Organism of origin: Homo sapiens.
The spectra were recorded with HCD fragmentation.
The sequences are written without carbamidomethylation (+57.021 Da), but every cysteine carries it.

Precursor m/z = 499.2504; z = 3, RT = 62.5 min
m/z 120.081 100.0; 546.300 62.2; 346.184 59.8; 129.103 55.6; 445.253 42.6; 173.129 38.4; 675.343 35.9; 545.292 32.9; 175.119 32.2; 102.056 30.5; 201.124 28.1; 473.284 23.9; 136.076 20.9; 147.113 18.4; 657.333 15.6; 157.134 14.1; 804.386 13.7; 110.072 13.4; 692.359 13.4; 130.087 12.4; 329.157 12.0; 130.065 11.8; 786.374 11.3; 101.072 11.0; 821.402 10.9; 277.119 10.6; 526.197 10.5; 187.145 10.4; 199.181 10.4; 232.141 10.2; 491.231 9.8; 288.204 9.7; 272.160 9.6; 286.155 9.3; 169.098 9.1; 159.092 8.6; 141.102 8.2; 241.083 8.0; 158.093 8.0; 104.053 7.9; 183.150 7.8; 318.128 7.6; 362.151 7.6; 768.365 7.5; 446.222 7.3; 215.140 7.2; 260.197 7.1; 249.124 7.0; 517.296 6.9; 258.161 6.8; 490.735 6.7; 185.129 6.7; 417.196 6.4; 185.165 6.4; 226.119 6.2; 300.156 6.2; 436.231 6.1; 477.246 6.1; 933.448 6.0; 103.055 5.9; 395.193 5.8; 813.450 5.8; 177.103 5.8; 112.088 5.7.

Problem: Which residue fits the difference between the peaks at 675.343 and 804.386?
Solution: Gap: 129.043 | Match: glutamate (E) | Residue mass: 129.043

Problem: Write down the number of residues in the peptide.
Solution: Peptide length = 12 residues.

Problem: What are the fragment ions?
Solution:
m/z 175.12: y1 +R
m/z 232.14: y2 +G
m/z 346.18: y3 +N
m/z 445.25: y4 +V
m/z 546.30: y5 +T
m/z 675.34: y6 +E
m/z 804.39: y7 +E
m/z 446.22: b3 +KMW
m/z 545.29: b4 +V
m/z 692.36: b5 +F
m/z 821.40: b6 +E
m/z 158.09: y1-NH3
m/z 329.16: y3-NH3
m/z 657.33: y6-H2O
m/z 786.37: y7-H2O
m/z 933.45: y8-H2O
m/z 517.30: a4
m/z 173.13: internal TV-CO
m/z 201.12: internal TV
m/z 249.12: internal FE-CO
m/z 258.16: internal WV-CO
m/z 277.12: internal FE
m/z 286.16: internal WV
m/z 318.13: internal MW
m/z 417.20: internal MWV
m/z 102.06: imm. E
m/z 104.05: imm. M
m/z 112.09: imm. R-NH3
m/z 120.08: imm. F
m/z 159.09: imm. W

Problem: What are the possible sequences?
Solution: KMWVFEETVNGR (99%)